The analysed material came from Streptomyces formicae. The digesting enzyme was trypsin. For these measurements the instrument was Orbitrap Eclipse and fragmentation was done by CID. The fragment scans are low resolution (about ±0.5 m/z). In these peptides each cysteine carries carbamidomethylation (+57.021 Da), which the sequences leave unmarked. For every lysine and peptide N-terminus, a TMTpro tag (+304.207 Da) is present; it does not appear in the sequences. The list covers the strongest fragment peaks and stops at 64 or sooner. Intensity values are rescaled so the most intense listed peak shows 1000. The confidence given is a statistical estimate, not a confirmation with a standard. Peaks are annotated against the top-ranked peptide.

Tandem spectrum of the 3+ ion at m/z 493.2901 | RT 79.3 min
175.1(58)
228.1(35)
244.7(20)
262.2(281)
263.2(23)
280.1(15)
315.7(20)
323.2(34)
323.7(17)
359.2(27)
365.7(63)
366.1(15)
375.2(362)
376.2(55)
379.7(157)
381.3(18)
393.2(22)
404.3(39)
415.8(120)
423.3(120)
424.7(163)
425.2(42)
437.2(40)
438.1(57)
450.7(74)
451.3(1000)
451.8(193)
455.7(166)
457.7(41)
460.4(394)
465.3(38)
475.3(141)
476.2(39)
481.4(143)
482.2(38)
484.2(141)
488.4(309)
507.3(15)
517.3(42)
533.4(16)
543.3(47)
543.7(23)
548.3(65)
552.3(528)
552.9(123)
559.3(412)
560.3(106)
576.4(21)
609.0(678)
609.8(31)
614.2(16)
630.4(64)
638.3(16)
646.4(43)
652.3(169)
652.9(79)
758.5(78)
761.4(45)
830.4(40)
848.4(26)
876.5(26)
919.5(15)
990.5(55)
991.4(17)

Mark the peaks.
175.1 is y1 | 262.2 is y2 | 375.2 is y3 | 488.4 is y4 | 244.7 is y4^2 | 559.3 is y5 | 630.4 is y6 | 315.7 is y6^2 | 359.2 is y7^2 | 481.4 is y9^2 | 404.3 is b1 | 517.3 is b2 | 646.4 is b3 | 761.4 is b4 | 848.4 is b5 | 424.7 is b5^2 | 919.5 is b6 | 460.4 is b6^2 | 990.5 is b7 | 552.3 is b8^2 | 609.0 is b9^2 | 652.3 is b10^2 | 830.4 is b5-H2O | 415.8 is b5-H2O^2 | 451.3 is b6-H2O^2 | 543.3 is b8-H2O^2 | 560.3 is y5+i | 991.4 is b7+i

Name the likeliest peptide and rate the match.
VLEDSAAILSR
ID confidence: 99%

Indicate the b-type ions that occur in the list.
b1, b2, b3, b4, b5, b6, b7, b8, b9 and b10.

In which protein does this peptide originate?
DNA integrity scanning protein DisA (disA, A0A291QDF0), residues 154 to 164.

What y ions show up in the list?
y1, y2, y3, y4, y5, y6, y7 and y9.

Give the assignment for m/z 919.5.
That's b6 at m/z 919.5, in other words the first 6 residues (VLEDSA), charge 1+.